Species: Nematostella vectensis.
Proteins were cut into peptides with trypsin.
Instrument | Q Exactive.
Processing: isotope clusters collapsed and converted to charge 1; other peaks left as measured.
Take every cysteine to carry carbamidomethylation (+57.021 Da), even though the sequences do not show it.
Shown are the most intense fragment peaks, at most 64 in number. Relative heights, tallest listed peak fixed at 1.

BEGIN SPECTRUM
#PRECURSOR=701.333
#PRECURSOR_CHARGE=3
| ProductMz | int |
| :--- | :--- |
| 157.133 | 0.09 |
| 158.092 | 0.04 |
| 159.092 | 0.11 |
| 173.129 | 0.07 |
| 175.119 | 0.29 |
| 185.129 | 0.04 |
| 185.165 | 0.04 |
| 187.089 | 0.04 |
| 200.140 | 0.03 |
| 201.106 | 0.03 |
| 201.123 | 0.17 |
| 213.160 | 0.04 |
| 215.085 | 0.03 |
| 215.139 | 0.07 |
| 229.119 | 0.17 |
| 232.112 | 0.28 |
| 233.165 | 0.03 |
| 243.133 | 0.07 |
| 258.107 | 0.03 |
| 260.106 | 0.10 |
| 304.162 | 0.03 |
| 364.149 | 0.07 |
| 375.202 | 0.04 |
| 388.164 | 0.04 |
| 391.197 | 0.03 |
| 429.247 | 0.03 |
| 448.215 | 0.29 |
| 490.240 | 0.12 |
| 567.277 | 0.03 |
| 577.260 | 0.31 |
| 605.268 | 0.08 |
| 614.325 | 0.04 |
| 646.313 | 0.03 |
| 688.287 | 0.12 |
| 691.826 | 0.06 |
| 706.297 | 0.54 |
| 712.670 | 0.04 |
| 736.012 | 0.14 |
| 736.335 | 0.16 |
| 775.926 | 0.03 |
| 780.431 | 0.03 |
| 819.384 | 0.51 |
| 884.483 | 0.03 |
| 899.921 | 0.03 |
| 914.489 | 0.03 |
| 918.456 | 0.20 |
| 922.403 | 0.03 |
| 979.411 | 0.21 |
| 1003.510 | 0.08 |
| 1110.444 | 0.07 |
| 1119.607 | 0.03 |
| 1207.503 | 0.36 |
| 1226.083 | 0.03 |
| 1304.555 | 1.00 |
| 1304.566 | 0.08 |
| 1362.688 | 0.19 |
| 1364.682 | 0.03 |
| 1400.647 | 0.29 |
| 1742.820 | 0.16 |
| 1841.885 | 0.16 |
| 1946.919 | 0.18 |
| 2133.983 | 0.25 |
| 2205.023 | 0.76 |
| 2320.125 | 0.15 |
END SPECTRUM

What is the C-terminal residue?
Arginine [R].

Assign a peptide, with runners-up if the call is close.
LDNGLALTPPMGWMDWER
Confidence: 0.99
Not ruled out: none close

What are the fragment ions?
1304.555 → y10+
1207.503 → y9+
175.119 → y1+
979.411 → y7+
201.123 → a2+
229.119 → b2+
490.240 → y3+
159.092 → Imm-W
605.268 → y4+
1110.444 → y8+
158.092 → y1-NH3+
567.277 → b6-NH3+
304.162 → y2+
780.431 → b8-H2O+

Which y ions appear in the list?
y1, y2, y3, y4, y7, y8, y9 and y10.

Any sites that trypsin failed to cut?
Missed sites: 0.

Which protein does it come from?
Alpha-galactosidase (NEMVEDRAFT_v1g170108, A7SFR2), residues 22 to 39.

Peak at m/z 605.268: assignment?
m/z 605.268, ion y4+, the last 4 residues (DWER), charge 1+.